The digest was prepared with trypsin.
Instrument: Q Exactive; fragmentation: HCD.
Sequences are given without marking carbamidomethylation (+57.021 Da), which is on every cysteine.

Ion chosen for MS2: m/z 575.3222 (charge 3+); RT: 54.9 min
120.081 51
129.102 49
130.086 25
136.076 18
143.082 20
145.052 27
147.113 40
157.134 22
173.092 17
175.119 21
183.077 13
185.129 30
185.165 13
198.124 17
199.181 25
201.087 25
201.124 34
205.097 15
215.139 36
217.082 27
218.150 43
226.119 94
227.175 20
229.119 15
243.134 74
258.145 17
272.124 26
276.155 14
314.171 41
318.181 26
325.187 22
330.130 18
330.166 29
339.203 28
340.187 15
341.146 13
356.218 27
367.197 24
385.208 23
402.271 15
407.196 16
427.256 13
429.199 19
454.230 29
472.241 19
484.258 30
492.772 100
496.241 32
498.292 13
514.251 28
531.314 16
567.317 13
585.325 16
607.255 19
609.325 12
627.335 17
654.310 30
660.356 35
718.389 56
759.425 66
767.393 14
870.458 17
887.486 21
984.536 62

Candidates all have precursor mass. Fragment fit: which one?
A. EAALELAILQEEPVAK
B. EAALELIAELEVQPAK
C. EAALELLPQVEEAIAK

Option C: EAALELLPQVEEAIAK. Matches (b and y ions) = 7 for A, 9 for B and 14 for C.

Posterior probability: 99%
Assigned peaks: y1-H2O = 129.102, y1-NH3 = 130.086, AA internal = 143.082, y1 = 147.113, AL-CO internal = 157.134, a2 = 173.092, b2-H2O = 183.077, AL internal = 185.129, PQ-CO internal = 198.124, LL-CO internal = 199.181, b2 = 201.087, y2-NH3 = 201.124, LE-CO internal = 215.139, y2 = 218.150, PQ internal = 226.119, LL internal = 227.175, VE internal = 229.119, LE internal = 243.134, b3 = 272.124, ALE internal = 314.171, PQV internal = 325.187, EEA internal = 330.130, LPQ internal = 339.203, LEL internal = 356.218, b4-H2O = 367.197, b4 = 385.208, y4 = 402.271, ALEL internal = 427.256, VEEA internal = 429.199, PQVE internal = 454.230, y9-NH3^2+ = 484.258, y9^2+ = 492.772, b5-H2O = 496.241, b5 = 514.251, y5 = 531.314, b6-H2O = 609.325, b6 = 627.335, PQVEEA internal = 654.310, y6 = 660.356, y7 = 759.425, y8-NH3 = 870.458, y8 = 887.486, y9 = 984.536